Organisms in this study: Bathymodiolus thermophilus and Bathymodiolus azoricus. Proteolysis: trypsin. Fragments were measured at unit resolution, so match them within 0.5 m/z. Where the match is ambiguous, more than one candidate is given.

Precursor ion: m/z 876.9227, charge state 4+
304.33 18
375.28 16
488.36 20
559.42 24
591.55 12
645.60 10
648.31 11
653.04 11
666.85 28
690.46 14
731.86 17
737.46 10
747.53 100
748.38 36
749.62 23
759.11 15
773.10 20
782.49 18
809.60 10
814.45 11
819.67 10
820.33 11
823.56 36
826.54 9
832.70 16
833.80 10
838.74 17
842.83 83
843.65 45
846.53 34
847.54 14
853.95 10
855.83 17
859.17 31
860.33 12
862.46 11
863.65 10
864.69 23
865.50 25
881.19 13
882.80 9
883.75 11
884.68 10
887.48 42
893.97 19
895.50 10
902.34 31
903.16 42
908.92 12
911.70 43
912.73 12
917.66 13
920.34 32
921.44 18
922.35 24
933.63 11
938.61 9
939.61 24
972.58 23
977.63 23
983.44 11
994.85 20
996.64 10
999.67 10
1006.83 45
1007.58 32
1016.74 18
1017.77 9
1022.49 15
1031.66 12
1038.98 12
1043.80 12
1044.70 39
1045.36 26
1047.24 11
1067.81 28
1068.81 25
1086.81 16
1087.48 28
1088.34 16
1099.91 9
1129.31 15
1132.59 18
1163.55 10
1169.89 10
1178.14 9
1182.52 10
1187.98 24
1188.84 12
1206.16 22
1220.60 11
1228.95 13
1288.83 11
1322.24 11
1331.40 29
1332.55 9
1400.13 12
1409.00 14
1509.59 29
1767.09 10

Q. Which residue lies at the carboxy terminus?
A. R = arginine.

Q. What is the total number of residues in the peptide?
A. 35 residues.

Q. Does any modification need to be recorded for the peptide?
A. Nope.

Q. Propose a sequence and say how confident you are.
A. TAGHPEYGYADGIETTTGPLGQGVTNAVGMAIAER
Estimated probability: 0.99
Alternative assignments: none

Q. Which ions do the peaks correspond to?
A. 304.33 y2+, 375.28 y3+, 488.36 y4+, 559.42 y5+, 666.85 b13++, 690.46 y6+, 737.46 y15++, 747.53 y7+, 748.38 y7+ M+1, 832.70 b16++, 842.83 y17++, 846.53 y8+, 847.54 y8+ M+1, 911.70 b18++, 917.66 y9+, 1016.74 b20++, 1022.49 y21++, 1031.66 y10+, 1045.36 b21++, 1087.48 y22++, 1132.59 y11+, 1288.83 y13+, 1509.59 b31++

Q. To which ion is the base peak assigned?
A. mz=747.53; ion=y7+; description=the last 7 residues (GMAIAER), charge 1+

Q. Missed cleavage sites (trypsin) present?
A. None were missed.